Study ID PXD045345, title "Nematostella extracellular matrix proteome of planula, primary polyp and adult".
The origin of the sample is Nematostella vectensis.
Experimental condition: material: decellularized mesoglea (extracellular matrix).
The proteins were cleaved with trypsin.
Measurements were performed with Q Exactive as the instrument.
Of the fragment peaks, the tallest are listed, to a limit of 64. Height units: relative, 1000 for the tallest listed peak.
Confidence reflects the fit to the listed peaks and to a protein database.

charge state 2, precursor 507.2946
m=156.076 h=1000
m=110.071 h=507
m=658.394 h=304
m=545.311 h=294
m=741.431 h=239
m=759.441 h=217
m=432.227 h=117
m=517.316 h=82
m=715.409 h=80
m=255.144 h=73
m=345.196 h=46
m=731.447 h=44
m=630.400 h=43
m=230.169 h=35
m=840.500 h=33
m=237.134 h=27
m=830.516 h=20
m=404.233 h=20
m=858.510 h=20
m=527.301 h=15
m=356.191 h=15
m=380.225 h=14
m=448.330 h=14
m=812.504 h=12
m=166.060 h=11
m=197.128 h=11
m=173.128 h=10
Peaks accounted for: 156.076 is y1 +H; 255.144 is y2 +V; 356.191 is y3 +T; 345.196 is b1 +[TMT6plex]-D; 432.227 is b2 +S; 545.311 is b3 +L; 658.394 is b4 +L; 759.441 is b5 +T; 858.510 is b6 +V; 237.134 is y2-H2O; 527.301 is b3-H2O; 741.431 is b5-H2O; 840.500 is b6-H2O; 404.233 is a2; 517.316 is a3; 630.400 is a4; 731.447 is a5; 830.516 is a6; 110.071 is immonium H; 230.169 is whole tag
Top hit: [TMT6plex]-DSLLTVH
How sure: high
PTMs: a TMT 6/10/11-plex tag on the N-terminus | Elemental formula: C42[13C]4H77N10[15N]O14 | Theoretical neutral mass: 1012.5756 Da | Precursor mass error: -0.9 ppm | Taxon: Nematostella vectensis | Observed mass: 1012.575 Da | Residues the ladder does not order: none